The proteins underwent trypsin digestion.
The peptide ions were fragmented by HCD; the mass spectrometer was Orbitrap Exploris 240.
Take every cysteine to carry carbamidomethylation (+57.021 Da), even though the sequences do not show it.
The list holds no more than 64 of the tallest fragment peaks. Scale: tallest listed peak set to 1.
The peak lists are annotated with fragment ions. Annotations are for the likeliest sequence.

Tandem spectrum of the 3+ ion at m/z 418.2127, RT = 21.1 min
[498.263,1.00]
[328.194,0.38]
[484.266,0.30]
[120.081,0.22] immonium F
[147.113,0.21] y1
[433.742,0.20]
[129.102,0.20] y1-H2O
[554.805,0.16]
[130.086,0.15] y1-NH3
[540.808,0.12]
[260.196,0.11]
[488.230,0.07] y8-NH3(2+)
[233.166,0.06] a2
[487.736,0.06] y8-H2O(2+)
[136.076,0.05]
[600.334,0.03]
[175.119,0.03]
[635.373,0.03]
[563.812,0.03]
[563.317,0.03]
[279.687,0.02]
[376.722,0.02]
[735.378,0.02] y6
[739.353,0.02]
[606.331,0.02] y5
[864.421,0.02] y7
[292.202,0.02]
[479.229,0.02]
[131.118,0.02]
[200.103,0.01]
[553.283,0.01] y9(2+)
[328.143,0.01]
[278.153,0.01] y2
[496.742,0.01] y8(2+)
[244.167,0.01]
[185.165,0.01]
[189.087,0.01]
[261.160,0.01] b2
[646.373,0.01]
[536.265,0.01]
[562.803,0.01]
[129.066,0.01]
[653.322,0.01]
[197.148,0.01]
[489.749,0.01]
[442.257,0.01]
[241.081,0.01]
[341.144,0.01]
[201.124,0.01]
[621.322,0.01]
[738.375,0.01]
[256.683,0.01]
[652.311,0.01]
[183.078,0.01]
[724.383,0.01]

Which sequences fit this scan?
1. FLQEEAEKMK (prob. 99%)

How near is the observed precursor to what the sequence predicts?
A theoretical m/z of 418.2129 puts the error at -0.5 ppm.

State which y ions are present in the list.
y1, y2, y5, y6, y7, y8 and y9.

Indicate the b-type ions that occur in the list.
b2.